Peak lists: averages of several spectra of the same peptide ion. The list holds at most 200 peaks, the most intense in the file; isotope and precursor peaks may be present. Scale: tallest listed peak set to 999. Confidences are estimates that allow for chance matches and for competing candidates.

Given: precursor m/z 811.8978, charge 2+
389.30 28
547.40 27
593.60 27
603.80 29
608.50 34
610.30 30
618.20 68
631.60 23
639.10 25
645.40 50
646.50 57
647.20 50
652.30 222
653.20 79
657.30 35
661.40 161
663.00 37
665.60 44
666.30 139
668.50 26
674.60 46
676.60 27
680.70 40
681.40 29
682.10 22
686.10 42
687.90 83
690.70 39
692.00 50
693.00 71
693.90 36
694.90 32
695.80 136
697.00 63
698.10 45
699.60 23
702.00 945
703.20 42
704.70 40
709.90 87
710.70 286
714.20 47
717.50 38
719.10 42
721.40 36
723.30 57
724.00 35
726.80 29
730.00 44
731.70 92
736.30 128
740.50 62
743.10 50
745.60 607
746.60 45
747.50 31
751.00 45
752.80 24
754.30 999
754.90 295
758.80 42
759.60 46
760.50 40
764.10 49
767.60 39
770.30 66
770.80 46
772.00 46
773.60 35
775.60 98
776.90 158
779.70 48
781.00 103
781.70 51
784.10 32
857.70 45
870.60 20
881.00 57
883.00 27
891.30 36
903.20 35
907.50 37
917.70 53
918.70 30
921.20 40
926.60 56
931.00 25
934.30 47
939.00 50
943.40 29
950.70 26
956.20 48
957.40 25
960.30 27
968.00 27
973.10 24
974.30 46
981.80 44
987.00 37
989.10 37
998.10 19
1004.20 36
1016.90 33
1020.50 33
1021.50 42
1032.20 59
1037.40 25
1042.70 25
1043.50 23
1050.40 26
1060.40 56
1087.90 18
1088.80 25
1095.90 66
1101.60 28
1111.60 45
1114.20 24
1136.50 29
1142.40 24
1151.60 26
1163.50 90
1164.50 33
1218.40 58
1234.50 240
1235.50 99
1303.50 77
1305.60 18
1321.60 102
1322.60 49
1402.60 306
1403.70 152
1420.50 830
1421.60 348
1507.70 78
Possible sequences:
1. LFC[Carbamidomethyl]TYVHELASVSP: 95%
Modifications: carbamidomethylation on C3; Elemental formula: C74H111N17O22S; Calculated monoisotopic mass: 1621.7810 Da; Intensity explained: 44%; Bonds covered: 7 of 13; Protein match: Cys-Gly metallodipeptidase dug1 (dug1, Q9P6I2); Position in protein: 463-476; Residues whose order the peaks leave open: L1-H7
Explained peaks:
y7: 702.00
b8: 1050.40
b9: 1163.50
b10: 1234.50
b11: 1321.60
b11++: 661.40
b12: 1420.50
b12++: 710.70
b13: 1507.70
b13++: 754.30
b11-H2O: 1303.50
b12-H2O: 1402.60
a5: 657.30
b9 isotope: 1164.50
b10 isotope: 1235.50
b11 isotope: 1322.60
b12-H2O isotope: 1403.70
b12 isotope: 1421.60

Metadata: Source species: Schizosaccharomyces pombe. These are CID spectra. Fragments were measured at unit resolution, so match them within 0.5 m/z.